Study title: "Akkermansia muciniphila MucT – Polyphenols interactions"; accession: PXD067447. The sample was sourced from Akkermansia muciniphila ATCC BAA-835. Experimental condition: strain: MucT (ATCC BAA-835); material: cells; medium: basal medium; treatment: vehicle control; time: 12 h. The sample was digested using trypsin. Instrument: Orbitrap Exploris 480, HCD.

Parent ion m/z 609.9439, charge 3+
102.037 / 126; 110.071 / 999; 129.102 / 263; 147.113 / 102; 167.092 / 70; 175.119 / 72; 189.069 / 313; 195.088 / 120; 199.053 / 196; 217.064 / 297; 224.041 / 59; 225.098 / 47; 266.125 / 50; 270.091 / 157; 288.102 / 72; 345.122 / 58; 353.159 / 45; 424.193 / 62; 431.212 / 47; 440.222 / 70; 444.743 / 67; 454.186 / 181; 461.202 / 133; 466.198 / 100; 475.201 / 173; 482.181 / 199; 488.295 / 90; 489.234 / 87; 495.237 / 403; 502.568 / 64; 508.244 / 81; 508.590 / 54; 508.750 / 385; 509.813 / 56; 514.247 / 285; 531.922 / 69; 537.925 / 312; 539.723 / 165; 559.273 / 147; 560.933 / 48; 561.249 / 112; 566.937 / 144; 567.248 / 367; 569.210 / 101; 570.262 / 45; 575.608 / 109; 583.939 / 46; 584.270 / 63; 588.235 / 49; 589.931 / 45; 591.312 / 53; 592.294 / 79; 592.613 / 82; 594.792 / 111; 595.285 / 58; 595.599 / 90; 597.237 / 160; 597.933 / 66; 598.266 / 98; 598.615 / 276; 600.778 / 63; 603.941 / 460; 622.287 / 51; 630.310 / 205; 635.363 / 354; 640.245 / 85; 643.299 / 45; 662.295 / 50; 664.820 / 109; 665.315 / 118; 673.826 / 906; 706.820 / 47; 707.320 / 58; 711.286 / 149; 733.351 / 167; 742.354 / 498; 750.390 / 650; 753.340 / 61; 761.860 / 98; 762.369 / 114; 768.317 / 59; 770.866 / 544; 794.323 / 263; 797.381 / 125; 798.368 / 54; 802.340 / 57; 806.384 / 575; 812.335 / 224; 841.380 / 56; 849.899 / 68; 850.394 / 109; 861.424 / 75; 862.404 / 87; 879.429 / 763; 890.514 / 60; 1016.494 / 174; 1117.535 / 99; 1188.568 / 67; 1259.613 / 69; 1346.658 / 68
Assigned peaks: 147.11 y1 +K; 488.30 y4 +NRA; 635.36 y5 +F; 750.39 y6 +D; 879.43 y7 +E; 440.22 y7^2+; 1016.49 y8 +H; 508.75 y8^2+; 1117.54 y9 +T; 559.27 y9^2+; 1188.57 y10 +A; 594.79 y10^2+; 1259.61 y11 +A; 630.31 y11^2+; 673.83 y12^2+ +S; 742.35 y13^2+ +H; 770.87 y14^2+ +G; 514.25 y14^3+; 806.38 y15^2+ +A; 537.93 y15^3+; 849.90 y16^2+ +S; 566.94 y16^3+; 217.06 b2 +[Delta:H(2)C(2)]-CS; 288.10 b3 +A; 345.12 b4 +G; 482.18 b5 +H; 569.21 b6 +S; 640.25 b7 +A; 711.29 b8 +A; 812.34 b9 +T; 475.20 b10^2+ +H; 539.72 b11^2+ +E; 597.24 b12^2+ +D; 129.10 y1-18; 861.42 y7-18; 862.40 y7-17; 431.21 y7-18^2+; 664.82 y12-18^2+; 665.32 y12-17^2+; 761.86 y14-18^2+; 797.38 y15-18^2+; 841.38 y16-17^2+; 199.05 b2-18; 270.09 b3-18; 794.32 b9-18; 466.20 b10-18^2+; 588.24 b12-18^2+; 102.04 a1; 189.07 a2; 454.19 a5; 603.94 prec-18^3+; 167.09 internal GH-28; 195.09 internal GH; 225.10 internal HS; 266.13 internal AGH; 353.16 internal SAGH; 110.07 H immonium; 850.39 y16^2+ isotope
Leading candidate: [Delta:H(2)C(2)]-CSAGHSAATHEDFNRAK
Assignment confidence: more likely than not, 80%